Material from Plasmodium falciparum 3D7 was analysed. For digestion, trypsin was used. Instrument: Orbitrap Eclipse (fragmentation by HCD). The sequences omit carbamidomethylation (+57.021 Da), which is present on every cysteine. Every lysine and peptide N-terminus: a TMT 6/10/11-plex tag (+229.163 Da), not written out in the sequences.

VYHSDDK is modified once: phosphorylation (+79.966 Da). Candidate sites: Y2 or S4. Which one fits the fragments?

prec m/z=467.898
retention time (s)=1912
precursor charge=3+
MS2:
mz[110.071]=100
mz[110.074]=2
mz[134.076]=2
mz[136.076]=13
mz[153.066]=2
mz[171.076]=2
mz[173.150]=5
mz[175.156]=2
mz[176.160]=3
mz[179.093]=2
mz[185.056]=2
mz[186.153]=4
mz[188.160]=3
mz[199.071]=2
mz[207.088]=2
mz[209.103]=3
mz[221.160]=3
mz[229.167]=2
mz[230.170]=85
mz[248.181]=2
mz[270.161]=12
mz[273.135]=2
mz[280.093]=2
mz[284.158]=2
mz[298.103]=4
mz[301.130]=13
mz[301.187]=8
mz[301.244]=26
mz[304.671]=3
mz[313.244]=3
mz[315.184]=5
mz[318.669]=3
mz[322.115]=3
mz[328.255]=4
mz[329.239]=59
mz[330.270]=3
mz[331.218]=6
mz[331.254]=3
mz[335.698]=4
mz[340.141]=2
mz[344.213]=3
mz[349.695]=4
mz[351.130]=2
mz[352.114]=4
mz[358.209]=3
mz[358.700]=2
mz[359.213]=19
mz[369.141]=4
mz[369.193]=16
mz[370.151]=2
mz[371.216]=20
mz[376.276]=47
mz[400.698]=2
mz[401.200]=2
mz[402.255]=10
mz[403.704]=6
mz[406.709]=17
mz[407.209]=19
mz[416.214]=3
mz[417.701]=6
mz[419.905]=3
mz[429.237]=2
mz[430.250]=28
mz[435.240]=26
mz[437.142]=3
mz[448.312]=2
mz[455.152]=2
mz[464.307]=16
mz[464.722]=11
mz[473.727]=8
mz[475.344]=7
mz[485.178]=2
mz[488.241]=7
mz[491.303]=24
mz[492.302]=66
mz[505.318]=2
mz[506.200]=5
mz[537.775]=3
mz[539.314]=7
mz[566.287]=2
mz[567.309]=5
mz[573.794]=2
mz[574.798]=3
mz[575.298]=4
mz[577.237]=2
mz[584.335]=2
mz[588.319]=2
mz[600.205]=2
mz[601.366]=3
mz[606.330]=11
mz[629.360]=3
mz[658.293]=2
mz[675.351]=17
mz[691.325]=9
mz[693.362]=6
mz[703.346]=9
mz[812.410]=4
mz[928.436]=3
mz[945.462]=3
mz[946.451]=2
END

It is on S4, making the peptide VYHS[Phospho]DDK. S4, not Y2, is consistent with b3^2+ at 315.184, b2 at 492.302 and b3 at 629.360.

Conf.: high
Fragment annotation: immonium H (110.071); immonium Y (136.076); cleaved tag (230.170); internal YH-CO (273.135); internal YH (301.130); a1 (301.244); b3^2+ (315.184); b1 (329.239); b4-H3PO4^2+ (349.695); y1 (376.276); y5-H3PO4^2+ (406.709); b5-H3PO4^2+ (407.209); prec-H3PO4^3+ (435.240); a2 (464.307); b6-H3PO4^2+ (464.722); y6-H3PO4^2+ (488.241); y2 (491.303); b2 (492.302); y3-H2O (588.319); a3 (601.366); y3 (606.330); b3 (629.360); y4-H3PO4 (675.351); y5-H3PO4 (812.410); b6-H3PO4 (928.436)